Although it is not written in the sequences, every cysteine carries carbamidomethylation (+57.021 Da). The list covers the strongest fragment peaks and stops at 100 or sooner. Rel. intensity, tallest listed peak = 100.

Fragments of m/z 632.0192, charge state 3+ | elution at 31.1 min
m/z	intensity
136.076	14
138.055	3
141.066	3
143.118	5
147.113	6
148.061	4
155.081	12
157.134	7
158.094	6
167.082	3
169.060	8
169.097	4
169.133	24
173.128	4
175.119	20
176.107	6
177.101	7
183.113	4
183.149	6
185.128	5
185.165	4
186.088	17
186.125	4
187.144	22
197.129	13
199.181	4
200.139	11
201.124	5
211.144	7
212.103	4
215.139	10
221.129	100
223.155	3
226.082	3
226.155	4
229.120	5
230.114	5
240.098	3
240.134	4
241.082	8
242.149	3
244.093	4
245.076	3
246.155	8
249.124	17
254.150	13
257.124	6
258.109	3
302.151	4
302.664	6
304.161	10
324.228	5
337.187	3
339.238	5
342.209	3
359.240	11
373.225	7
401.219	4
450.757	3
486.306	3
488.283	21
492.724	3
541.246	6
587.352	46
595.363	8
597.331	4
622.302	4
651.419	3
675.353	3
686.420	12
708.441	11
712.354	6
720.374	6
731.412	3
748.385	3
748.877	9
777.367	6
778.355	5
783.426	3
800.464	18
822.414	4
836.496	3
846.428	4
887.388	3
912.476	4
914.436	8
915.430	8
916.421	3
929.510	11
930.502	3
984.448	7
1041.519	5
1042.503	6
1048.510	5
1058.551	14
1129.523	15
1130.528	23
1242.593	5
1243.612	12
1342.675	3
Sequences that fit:
- GQAKPLLQEENVVEIAR (0.99)
Modified residues: none | Formula: C82H140N24O27 | Calculated monoisotopic mass: 1893.0320 Da | Precursor error: +2.0 ppm | Bond coverage: 13 of 16 | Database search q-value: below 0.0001 | Measured neutral mass: 1893.036 Da | Order not shown by the fragments: G1-Q2, K4-L6
Explained peaks: [(175.119, "y1"), (246.155, "y2"), (359.240, "y3"), (488.283, "y4"), (587.352, "y5"), (686.420, "y6"), (800.464, "y7"), (929.510, "y8"), (1058.551, "y9"), (186.088, "b2"), (257.124, "b3"), (595.363, "b6"), (708.441, "b7"), (836.496, "b8"), (912.476, "y8-NH3"), (1041.519, "y9-NH3"), (169.060, "b2-NH3"), (240.098, "b3-NH3"), (158.094, "a2"), (324.228, "int. PLL"), (339.238, "int. KPL")]

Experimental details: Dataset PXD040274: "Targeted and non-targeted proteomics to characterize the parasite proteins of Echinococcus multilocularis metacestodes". The sample comes from Echinococcus multilocularis. Recorded for this sample: material: metacestode vesicle tissue; method: nanoLC C18, Q Exactive, data-dependent label-free. Peptides were produced with trypsin as the protease. Fragmentation by HCD.